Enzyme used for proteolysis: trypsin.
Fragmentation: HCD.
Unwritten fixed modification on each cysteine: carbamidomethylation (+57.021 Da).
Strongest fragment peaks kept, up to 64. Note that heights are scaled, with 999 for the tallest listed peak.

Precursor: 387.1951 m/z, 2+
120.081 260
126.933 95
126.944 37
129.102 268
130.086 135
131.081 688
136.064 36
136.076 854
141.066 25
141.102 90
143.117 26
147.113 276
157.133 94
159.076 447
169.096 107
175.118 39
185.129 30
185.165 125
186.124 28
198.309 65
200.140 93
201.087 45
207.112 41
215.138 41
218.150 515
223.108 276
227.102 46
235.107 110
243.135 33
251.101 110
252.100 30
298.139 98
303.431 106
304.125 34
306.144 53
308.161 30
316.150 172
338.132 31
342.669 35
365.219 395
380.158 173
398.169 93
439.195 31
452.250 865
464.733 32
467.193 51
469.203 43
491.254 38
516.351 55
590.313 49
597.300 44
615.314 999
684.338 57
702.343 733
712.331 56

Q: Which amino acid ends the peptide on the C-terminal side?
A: Lysine (K).

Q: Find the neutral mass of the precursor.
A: 772.376 Da, obtained as 2 × (m/z − 1.00728).

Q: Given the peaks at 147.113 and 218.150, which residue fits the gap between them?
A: gap=71.037; residue=alanine (A); residue mass=71.037

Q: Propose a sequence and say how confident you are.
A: ASYSFAK
Match probability: 99%

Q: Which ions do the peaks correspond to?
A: 147.113 = y(1) | 218.150 = y(2) | 365.219 = y(3) | 452.250 = y(4) | 615.314 = y(5) | 308.161 = y(5)²⁺ | 702.343 = y(6) | 159.076 = b(2) | 129.102 = y(1)-H2O | 130.086 = y(1)-NH3 | 200.140 = y(2)-H2O | 597.300 = y(5)-H2O | 684.338 = y(6)-H2O | 342.669 = y(6)-H2O²⁺ | 141.066 = b(2)-H2O | 304.125 = b(3)-H2O | 131.081 = a(2) | 207.112 = internal SF-CO | 223.108 = internal SY-CO | 235.107 = internal SF | 251.101 = internal SY | 306.144 = internal SFA | 338.132 = internal SYS | 380.158 = internal YSF-H2O | 398.169 = internal YSF | 120.081 = Imm-F | 136.076 = Imm-Y